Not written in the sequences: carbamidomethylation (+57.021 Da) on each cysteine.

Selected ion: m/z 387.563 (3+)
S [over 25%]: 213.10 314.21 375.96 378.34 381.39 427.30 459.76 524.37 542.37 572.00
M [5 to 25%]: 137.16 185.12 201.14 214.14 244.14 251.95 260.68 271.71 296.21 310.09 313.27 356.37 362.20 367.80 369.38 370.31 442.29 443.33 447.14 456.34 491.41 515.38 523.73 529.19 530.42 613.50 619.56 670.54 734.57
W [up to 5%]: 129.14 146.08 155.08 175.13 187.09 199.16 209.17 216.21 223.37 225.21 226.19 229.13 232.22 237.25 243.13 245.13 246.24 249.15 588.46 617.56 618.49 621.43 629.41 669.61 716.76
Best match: LK[Label:13C(6)15N(2)]QLGADIER[Label:13C(6)15N(4)]
Conf.: 99%
Formula: C37[13C]12H87N9[15N]6O16
Calculated mass: 1159.6680 Da
Matched intensity: 43%
Protein: UDP-N-acetylglucosamine 1-carboxyvinyltransferase 1 (murA1, Q931H5)
Measured neutral mass: 1159.667 Da
Peaks accounted for:
* 378.34 = b_3
* 524.37 = y_9++
* 542.37 = y_4
* 314.21 = y_2
* 427.30 = y_3
* 367.80 = b_7++
* 296.21 = y_2-H2O
* 530.42 = b_5-H2O
* 271.71 = y_4++
* 491.41 = b_4
* 619.56 = b_6
* 515.38 = y_9-H2O++
* 613.50 = y_5
* 734.57 = b_7
* 456.34 = y_8++
* 670.54 = y_6
* 185.12 = y_1
* 232.22 = b_2-H2O

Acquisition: Origin (species): Staphylococcus aureus subsp. aureus str. Newman. Sample details: strain: Newman; material: cells; medium: chemically defined medium without methionine; treatment: methionine addition after methionine deprivation; dose: 10 mM methionine. The protease used was trypsin. Fragments were measured at unit resolution, so match them within 0.5 m/z.